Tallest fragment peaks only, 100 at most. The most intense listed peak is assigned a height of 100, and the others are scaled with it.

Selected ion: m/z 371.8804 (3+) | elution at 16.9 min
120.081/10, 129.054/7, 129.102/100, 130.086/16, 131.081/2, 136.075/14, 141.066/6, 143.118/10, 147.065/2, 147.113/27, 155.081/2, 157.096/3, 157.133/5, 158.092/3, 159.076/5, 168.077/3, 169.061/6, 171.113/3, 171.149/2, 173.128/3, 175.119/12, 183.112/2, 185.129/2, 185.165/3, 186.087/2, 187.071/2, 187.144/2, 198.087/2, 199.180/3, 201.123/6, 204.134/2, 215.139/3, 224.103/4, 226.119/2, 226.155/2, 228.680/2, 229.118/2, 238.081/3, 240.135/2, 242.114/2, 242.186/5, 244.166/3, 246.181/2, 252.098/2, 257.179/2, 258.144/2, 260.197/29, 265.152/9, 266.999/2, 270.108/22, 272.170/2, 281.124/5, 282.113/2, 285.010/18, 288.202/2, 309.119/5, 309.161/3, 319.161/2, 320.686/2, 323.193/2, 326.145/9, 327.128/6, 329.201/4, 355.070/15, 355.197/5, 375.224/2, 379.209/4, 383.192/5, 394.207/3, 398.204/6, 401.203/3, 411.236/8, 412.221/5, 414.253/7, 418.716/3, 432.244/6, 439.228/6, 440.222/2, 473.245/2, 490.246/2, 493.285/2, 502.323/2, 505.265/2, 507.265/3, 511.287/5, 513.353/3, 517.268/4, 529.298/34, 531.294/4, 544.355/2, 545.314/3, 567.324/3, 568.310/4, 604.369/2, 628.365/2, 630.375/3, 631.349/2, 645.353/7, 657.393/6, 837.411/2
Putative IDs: {"QGTGIKPGDLK": "confident, 99%"}
Modifications: none
Formula: C48H84N14O16
Monoisotopic mass: 1112.6190 Da
Error: +0.4 ppm
Explained intensity: 55%
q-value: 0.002
Peak assignments:
- y1-H2O, 129.102
- y1-NH3, 130.086
- y1, 147.113
- a2, 158.092
- b2-H2O, 168.077
- b2-NH3, 169.061
- b2, 186.087
- y2-H2O, 242.186
- y2, 260.197
- y5++, 265.152
- b3-NH3, 270.108
- y6-NH3++, 320.686
- b4-H2O, 326.145
- b4-NH3, 327.128
- y6++, 329.201
- y3, 375.224
- int(PGDL), 383.192
- int(KPGD), 398.204
- y8++, 414.253
- b9-H2O++, 418.716
- y4, 432.244
- b5-H2O, 439.228
- y10++, 493.285
- y5-H2O, 511.287
- y5, 529.298
- b6-H2O, 567.324
- b6-NH3, 568.310
- y6, 657.393
- b9-NH3, 837.411

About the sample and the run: Peptides were generated by digestion with trypsin. Which instrument and fragmentation? Q Exactive HF and HCD.